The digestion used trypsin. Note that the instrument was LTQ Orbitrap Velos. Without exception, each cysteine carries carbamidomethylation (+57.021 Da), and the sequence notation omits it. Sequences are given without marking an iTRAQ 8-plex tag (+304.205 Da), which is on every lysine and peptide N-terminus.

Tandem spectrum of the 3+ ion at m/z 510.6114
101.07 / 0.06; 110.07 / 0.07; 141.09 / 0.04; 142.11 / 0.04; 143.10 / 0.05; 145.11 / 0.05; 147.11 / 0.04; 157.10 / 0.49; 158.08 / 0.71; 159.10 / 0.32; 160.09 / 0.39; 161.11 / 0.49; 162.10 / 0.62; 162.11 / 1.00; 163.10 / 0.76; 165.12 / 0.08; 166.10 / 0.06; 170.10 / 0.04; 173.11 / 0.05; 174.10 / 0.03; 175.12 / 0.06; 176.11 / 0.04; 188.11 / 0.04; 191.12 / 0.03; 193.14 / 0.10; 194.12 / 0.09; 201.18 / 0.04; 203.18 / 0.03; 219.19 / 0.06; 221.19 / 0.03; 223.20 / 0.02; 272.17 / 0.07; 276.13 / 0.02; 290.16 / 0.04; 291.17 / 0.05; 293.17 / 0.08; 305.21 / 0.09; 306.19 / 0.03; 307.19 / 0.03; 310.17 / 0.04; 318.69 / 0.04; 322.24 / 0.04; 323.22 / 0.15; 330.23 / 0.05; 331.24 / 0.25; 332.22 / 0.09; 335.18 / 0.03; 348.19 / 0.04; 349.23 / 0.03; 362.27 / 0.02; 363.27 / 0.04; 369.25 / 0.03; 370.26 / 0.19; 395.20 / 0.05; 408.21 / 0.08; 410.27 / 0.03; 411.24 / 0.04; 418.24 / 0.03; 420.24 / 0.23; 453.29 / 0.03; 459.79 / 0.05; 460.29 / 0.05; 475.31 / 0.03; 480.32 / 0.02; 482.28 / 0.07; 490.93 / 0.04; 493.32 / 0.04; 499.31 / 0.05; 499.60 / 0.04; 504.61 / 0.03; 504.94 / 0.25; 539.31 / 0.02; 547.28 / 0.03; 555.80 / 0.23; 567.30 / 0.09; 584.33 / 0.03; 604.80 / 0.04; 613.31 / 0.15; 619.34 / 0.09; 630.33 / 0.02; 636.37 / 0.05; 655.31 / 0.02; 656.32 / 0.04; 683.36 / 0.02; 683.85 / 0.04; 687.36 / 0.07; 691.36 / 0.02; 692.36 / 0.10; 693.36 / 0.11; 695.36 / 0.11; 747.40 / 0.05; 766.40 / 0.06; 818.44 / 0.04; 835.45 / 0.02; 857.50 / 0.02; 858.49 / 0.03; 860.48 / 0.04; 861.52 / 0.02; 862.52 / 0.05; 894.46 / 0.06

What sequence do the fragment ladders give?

At charge 3+, a precursor m/z of 510.6114 gives a neutral mass of 1528.812 Da.

Starting from water plus a proton (19.018), the y series reads from the C-terminus:
y1 175.12: +156.10 = R
y2 272.17: +97.05 = P
y4 499.31: +227.14 = a mass that would fit A + R, or L/I + N, or Q + V
y5 636.37: +137.06 = H
y7 835.45: +199.08 = a mass that would fit A + Q
How far from the last y ion to MH+? 694.37 = a stretch that the mass alone does not identify

Series: b; read from: N-terminus; start: a proton (1.007):
b1 420.24: +419.23 = D with the terminal +304.21
b2 567.30: +147.06 = F
b3 695.36: +128.06 = Q
b4 766.40: +71.04 = A
b5 894.46: +128.06 = Q

Partial sequence: DFQAQH<227.14>PR.

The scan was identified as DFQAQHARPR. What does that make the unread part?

Gap 227.14 -> AR (227.138)
Whole peptide: calculated 1528.817 Da, measured 1528.812.

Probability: 99%
Peak assignments:
  175.12 y1
  272.17 y2
  499.31 y4
  636.37 y5
  318.69 y5++
  835.45 y7
  418.24 y7++
  555.80 y9++
  420.24 b1
  567.30 b2
  695.36 b3
  766.40 b4
  894.46 b5
  411.24 y3-NH3
  482.28 y4-NH3
  619.34 y5-NH3
  310.17 y5-NH3++
  747.40 y6-NH3
  818.44 y7-NH3
  547.28 y9-NH3++
  539.31 a2
  504.61 precursor-H2O+++
  504.94 precursor-NH3+++
  101.07 Q immonium
  110.07 H immonium
  305.21 cleaved tag